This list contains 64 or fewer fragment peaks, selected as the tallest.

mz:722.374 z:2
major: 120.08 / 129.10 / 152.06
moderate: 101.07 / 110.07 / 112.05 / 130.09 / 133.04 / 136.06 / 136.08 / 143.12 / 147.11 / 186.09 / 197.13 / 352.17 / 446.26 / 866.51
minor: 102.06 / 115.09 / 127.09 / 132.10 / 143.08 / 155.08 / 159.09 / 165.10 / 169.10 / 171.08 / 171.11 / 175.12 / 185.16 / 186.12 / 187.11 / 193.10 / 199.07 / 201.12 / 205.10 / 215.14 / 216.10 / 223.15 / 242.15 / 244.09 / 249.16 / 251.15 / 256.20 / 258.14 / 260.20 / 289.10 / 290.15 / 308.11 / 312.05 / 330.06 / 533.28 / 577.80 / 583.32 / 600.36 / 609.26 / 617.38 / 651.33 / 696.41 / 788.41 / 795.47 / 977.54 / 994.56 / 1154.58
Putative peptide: AAFC[+57.0215]QAVLHGEIK [99%]
Mods: carbamidomethylation on C4 | Molecular formula: C64H102N18O18S | Calculated monoisotopic mass: 1442.7340 Da | Explained intensity: 48% | Cleavages seen: 10 of 12 | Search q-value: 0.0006 | Taxon: Mus musculus | Specificity: one end was not made by the enzyme | Residues whose order the peaks leave open: G10-E11
Peak annotations: 101.07: imm(Q) | 102.06: imm(E) | 110.07: imm(H) | 115.09: a2 | 120.08: imm(F) | 129.10: y1-H2O | 130.09: y1-NH3 | 133.04: imm(C(cam)) | 143.08: b2 | 147.11: y1 | 260.20: y2 | 290.15: b3 | 446.26: y4 | 577.80: y10^2+ | 583.32: y5 | 651.33: y11^2+ | 696.41: y6 | 795.47: y7 | 866.51: y8 | 977.54: y9-NH3 | 994.56: y9 | 1154.58: y10

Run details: Taxonomy: Mus musculus. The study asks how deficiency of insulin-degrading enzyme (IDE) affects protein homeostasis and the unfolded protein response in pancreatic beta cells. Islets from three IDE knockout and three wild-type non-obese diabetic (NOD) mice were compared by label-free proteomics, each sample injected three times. The sample: strain: NOD; material: pancreatic islets. The digest was prepared with trypsin. Data acquired on timsTOF. Where isotope peaks gave a fragment's charge, it was converted to its singly charged m/z.